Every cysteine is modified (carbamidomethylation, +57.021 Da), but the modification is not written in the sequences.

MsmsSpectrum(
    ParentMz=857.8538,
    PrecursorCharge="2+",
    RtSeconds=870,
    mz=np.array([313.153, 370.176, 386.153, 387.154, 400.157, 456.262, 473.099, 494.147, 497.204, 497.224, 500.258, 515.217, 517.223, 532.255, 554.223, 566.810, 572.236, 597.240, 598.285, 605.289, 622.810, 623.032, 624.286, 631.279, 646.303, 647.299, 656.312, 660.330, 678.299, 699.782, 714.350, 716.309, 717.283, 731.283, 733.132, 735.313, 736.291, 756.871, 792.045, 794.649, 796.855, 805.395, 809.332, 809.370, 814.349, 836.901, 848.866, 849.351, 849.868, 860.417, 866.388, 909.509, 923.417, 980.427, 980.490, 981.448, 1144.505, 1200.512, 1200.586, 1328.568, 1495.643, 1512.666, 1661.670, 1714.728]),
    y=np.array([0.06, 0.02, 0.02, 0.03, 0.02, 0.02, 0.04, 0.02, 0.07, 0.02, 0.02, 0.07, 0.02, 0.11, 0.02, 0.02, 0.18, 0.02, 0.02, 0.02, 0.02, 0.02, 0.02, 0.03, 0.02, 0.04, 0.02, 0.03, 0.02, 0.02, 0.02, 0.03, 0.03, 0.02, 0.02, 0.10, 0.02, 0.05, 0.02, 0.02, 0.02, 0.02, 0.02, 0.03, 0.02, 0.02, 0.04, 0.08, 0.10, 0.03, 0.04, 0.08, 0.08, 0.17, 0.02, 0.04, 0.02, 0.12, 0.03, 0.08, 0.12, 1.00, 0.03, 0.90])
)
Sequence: SDPSQGYGGGYNDGQGR (secure, 99%)
Calculated monoisotopic mass: 1713.6979 Da
Mass error: -2.8 ppm
Intensity explained: 76%
Measured neutral mass: 1713.693 Da
Peak assignments: 313.15 internal-PSQ; 370.18 internal-PSQG; 387.15 b4; 497.20 b5-H2O; 515.22 b5; 532.26 y5; 554.22 b6-H2O; 572.24 b6; 646.30 y6; 699.78 y14-NH3++; 717.28 b7-H2O; 735.31 b7; 809.37 y7; 814.35 y16++; 848.87 parent-H2O++; 849.35 b9; 866.39 y8; 923.42 y9; 980.43 y10; 1200.51 y12; 1328.57 y13; 1495.64 y15-NH3; 1512.67 y15; 1714.73 parent

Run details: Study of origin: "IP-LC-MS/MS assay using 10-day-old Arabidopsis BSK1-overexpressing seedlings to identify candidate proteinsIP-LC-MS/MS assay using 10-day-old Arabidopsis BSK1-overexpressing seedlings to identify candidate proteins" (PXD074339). The sample material stems from Arabidopsis thaliana. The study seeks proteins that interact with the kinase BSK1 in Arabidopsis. Recorded for this sample: material: seedlings; time: 10 days; extract: anti-GFP immunoprecipitation. Digestion of the proteins employed trypsin. Instrument = timsTOF Pro; fragmentation = CID.